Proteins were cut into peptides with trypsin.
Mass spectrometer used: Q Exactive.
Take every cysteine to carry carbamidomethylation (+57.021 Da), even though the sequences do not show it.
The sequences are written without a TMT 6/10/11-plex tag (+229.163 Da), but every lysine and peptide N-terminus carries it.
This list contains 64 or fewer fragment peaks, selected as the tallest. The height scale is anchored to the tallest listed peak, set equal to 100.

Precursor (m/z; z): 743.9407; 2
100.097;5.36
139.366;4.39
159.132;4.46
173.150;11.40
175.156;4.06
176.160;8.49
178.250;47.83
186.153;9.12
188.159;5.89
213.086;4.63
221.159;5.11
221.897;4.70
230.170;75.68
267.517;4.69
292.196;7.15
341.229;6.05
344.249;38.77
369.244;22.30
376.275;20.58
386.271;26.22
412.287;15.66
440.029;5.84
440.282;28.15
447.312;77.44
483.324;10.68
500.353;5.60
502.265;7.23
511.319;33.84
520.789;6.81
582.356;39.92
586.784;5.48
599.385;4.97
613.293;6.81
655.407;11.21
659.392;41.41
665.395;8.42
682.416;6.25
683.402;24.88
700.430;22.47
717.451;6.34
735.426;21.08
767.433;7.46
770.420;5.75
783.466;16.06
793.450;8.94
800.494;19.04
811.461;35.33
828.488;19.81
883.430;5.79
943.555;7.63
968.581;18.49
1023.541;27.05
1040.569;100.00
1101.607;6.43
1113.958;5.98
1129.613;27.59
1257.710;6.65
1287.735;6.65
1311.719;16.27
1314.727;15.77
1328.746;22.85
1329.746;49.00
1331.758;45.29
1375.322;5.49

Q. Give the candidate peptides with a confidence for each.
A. RAAATQPDAK 0.99

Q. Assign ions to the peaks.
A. 1040.57: b8, 447.31: y2, 230.17: tag ion, 659.39: y4, 582.36: b4-NH3, 811.46: b6-NH3, 511.32: b3-NH3, 440.28: b2-NH3, 1023.54: b8-NH3, 386.27: b1, 683.40: b5-NH3, 700.43: b5, 735.43: precursor-NH3^2, 376.28: y1, 828.49: b6, 800.49: a6, 520.79: b8^2, 1101.61: y9, 682.42: b5-H2O, 770.42: y5-NH3, 500.35: a3, 599.39: b4, 213.09: PD internal

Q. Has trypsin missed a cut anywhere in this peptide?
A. The chain stayed uncut after R1, which makes 1.

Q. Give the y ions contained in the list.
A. y1, y2, y4 and y9.

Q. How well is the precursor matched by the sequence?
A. With a calculated m/z of 743.9407, the error comes to 0.0 ppm.

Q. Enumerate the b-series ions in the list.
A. b1, b4, b5, b6 and b8.